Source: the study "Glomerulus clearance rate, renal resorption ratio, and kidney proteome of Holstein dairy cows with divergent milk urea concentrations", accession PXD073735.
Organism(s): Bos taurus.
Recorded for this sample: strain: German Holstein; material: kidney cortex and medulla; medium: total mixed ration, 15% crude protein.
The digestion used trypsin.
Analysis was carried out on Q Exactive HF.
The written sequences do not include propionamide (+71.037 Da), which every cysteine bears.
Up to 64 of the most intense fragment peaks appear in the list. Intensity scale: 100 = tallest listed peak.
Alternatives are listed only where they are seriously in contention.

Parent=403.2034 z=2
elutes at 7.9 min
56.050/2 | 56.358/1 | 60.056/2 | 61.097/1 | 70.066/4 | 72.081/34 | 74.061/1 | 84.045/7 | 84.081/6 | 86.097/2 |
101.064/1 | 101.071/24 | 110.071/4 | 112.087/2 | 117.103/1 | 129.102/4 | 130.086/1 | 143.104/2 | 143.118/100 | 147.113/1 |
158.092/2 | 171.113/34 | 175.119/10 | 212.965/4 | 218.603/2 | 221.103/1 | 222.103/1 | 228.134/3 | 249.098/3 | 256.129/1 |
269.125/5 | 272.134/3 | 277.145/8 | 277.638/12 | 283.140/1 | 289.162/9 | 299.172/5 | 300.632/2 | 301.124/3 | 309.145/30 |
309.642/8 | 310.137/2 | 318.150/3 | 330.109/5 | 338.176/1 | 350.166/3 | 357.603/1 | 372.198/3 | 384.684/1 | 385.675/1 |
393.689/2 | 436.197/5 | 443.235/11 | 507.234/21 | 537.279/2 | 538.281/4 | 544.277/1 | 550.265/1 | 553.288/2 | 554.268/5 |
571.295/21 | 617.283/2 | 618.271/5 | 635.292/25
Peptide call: AVQAM[Oxidation]NR
Reliability: 0.99
Mods: oxidation on M5
Elemental formula: C31H56N12O11S
Mass error: +1.3 ppm
Matched intensity: 69%
Bond coverage: 5 of 6
Protein: Guanylate kinase (GUK1, P46195)
Position in protein: 90-96
Species: Bos taurus
Interpreted peaks: 72.081 (imm(V)), 84.045 (imm(Q-NH3)), 101.071 (imm(Q)), 112.087 (imm(R-NH3)), 143.118 (a2), 158.092 (y1-NH3), 171.113 (b2), 175.119 (y1), 228.134 (internal VQ), 272.134 (y2-NH3), 289.162 (y2), 299.172 (b3), 318.150 (y5++), 372.198 (y3-CH4SO), 436.197 (y3), 443.235 (y4-CH4SO), 507.234 (y4), 571.295 (y5-CH4SO), 618.271 (y5-NH3), 635.292 (y5)